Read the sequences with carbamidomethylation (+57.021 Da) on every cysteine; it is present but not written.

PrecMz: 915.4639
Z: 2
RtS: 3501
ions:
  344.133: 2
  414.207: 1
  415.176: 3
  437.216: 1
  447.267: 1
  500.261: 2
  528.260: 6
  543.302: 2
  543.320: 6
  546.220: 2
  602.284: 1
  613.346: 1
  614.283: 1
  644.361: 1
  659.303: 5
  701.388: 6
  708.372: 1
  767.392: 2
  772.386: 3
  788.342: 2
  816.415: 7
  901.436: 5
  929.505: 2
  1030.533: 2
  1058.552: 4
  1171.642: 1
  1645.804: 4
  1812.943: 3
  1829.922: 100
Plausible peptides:
  ALDDLMIELDGTPNKGK, 0.99
Mods: none | Calculated monoisotopic mass: 1828.9241 Da | Error: -5.9 ppm | Share of listed intensity explained: 87% | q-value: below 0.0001
Fragment matches:
1829.922,precursor
816.415,y8
543.320,y5
528.260,b5
701.388,y7
659.303,b6
901.436,b8
1058.552,y10
1645.804,y15
415.176,b4
772.386,b7
929.505,y9
644.361,y6
1171.642,y11
708.372,y13^2+

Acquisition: Digest: trypsin.